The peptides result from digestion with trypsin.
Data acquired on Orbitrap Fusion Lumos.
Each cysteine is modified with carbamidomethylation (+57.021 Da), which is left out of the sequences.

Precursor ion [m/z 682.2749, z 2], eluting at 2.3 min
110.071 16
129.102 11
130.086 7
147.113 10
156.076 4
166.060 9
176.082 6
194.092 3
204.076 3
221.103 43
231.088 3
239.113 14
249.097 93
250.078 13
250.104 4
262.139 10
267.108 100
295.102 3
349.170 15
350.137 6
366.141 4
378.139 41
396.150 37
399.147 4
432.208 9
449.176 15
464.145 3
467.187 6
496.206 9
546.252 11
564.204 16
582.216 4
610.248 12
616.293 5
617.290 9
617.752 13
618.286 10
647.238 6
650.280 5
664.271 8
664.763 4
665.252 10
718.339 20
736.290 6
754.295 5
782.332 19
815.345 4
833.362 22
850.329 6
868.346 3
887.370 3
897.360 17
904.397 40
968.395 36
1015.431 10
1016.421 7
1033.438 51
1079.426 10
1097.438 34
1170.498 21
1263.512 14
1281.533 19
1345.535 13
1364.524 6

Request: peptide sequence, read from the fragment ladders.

The precursor is at m/z 682.2749, its charge is 2+, and its neutral mass is 1362.535 Da.

y ions, from the C-terminus, starting at water plus a proton (19.018):
y1 147.113: +128.095 = K
y2 262.139: +115.026 = D
y3 349.170: +87.031 = S
y4 496.206: +147.036 = M(+15.99)
y5 610.248: +114.042 = N
y7 782.332: +172.084 = a gap that fits A + T (order open)
y8 897.360: +115.028 = D
y9 968.395: +71.035 = A
y10 1097.438: +129.043 = E
Subtract the last y ion from the whole peptide (MH+): 266.10 = a gap that fits E + H (order open)

b ions: N-terminus first, starting mass one proton (1.007):
b2 267.108: +266.101 = a gap that fits E + H (order open)
b3 396.150: +129.042 = E
b4 467.187: +71.037 = A
b5 582.216: +115.029 = D
b7 754.295: +172.079 = a gap that fits A + T (order open)
b8 868.346: +114.051 = N

Sequence with mass gaps: <266.101>EAD<172.079>NM(+15.99)SDK.

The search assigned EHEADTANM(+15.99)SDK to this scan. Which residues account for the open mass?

EH accounts for the 266.101 gap (calc. 266.102).
TA accounts for the 172.079 gap (calc. 172.085).
Peptide mass: 1362.536 Da (calculated).

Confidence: confident, 99%
Assigned peaks: 267.11 (b2), 249.10 (b2-H2O), 1033.44 (y10-CH4SO), 378.14 (b3-H2O), 904.40 (y9-CH4SO), 396.15 (b3), 968.40 (y9), 1097.44 (y10), 833.36 (y8-CH4SO), 1170.50 (y11-CH4SO), 718.34 (y7-CH4SO), 782.33 (y7), 897.36 (y8), 110.07 (imm(H)), 564.20 (b5-H2O), 349.17 (y3), 239.11 (a2), 617.75 (y11^2), 610.25 (y5), 129.10 (y1-H2O), 546.25 (y5-CH4SO), 1079.43 (y10-H2O), 147.11 (y1), 665.25 (b6-H2O), 262.14 (y2), 496.21 (y4), 432.21 (y4-CH4SO), 617.29 (y6-CH4SO), 130.09 (y1-NH3), 850.33 (b8-H2O), 467.19 (b4), 736.29 (b7-H2O), 754.30 (b7), 582.22 (b5), 868.35 (b8), 464.15 (NM(+15.99)SD internal)